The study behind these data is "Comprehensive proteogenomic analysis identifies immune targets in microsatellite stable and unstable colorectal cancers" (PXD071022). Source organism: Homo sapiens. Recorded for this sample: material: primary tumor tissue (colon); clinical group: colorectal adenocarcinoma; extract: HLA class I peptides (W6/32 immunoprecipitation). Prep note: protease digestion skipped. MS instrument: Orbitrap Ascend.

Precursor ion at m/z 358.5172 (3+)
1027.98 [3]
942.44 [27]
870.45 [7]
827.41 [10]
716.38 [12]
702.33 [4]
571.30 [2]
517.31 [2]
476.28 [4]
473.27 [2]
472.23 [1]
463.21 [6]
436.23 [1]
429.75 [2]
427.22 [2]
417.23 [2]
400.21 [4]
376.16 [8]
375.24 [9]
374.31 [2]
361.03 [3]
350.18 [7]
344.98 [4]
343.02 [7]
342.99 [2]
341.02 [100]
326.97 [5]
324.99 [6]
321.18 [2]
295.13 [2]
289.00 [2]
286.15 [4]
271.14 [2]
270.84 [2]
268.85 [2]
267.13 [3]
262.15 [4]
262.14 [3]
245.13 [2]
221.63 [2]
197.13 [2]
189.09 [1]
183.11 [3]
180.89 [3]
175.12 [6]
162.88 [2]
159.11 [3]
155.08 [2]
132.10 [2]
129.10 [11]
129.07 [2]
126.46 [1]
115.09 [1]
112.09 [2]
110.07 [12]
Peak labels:
b7: 942.44
b6: 827.41
b5 2+: 350.18
b7-NH3 2+: 463.21
b2: 286.15
imm(R-NH3): 112.09
b4: 571.30
y1: 132.10
b3 2+: 221.63
Sequences that fit:
* REREQQDL - high
Modifications: none
Monoisotopic mass: 1072.5261 Da
Bonds covered: 6 of 7
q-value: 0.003
Protein match: 26S proteasome non-ATPase regulatory subunit 3 (PSMD3, O43242)
Residues: 512-519
Species: Homo sapiens
Neutral mass: 1072.530 Da